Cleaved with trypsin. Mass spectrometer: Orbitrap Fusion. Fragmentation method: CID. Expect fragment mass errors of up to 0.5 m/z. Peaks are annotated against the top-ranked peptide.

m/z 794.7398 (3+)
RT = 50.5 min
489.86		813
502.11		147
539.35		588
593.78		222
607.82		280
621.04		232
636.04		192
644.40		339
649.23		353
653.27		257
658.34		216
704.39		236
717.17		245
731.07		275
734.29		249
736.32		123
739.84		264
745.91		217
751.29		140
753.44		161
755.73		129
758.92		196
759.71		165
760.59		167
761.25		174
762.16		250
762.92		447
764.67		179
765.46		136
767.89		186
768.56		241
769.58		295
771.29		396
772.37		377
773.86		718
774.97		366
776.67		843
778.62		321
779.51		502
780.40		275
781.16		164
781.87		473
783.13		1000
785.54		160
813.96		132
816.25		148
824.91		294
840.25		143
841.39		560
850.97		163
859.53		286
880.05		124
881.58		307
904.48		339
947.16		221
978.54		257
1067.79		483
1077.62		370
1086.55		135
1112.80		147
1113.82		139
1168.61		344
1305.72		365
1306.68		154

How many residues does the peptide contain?
The peptide has 19 residues.

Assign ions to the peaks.
b6(2+) at 489.86; b7(2+) at 539.35; b8(2+) at 607.82; y12(2+) at 653.27; b9(2+) at 658.34; b4 at 704.39; y7 at 734.29; b10(2+) at 739.84; b11(2+) at 768.56; y14(2+) at 771.29; b12(2+) at 824.91; y15(2+) at 840.25; b5 at 841.39; b13(2+) at 881.58; y9 at 904.48; b14(2+) or y17-H2O(2+) at 947.16; b6 at 978.54; y10 at 1067.79; b7 at 1077.62; y11 at 1168.61; y12 at 1305.72; y12+i at 1306.68

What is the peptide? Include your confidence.
[TMT6plex]-ELMTHHVHTYGLIMGGSNR
Estimated probability: 0.99

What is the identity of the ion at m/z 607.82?
The peak at m/z 607.82 is the ion b8(2+), which here means the first 8 residues (ELMTHHVH), charge 2+.

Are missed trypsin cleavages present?
None present.

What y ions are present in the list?
y7, y9, y10, y11, y12, y14 and y15.